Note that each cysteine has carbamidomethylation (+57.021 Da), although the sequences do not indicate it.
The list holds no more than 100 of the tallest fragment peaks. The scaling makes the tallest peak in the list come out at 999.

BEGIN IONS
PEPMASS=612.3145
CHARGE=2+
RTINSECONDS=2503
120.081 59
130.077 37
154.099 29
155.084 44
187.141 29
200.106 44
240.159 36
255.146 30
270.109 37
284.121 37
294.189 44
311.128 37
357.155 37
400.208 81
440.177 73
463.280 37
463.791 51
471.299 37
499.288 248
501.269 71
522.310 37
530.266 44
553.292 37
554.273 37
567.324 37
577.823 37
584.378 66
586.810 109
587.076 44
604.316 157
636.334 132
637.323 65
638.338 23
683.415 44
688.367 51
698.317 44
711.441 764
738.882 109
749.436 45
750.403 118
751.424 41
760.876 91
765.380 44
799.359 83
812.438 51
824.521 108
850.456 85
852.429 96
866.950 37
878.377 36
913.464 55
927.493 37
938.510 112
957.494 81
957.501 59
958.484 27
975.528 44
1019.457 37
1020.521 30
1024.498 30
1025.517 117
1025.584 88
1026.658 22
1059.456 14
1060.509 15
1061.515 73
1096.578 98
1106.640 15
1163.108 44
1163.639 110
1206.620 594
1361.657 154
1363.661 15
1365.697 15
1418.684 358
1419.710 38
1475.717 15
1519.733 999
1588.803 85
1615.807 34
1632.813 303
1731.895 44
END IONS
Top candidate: QASSTLDNLFK (confidence 0.90)
PTMs: none | Precursor mass error: -4.0 ppm | Share of listed intensity explained: 9%
Fragment ions: y2 294.19; y5 636.33; y6 749.44; y7 850.46; y9 1024.50; b2 200.11; b3-NH3 270.11; b4-NH3 357.16; b8-H2O 799.36; b9-NH3 913.46; b10-NH3 1060.51; immonium F 120.08

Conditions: The digesting enzyme was trypsin.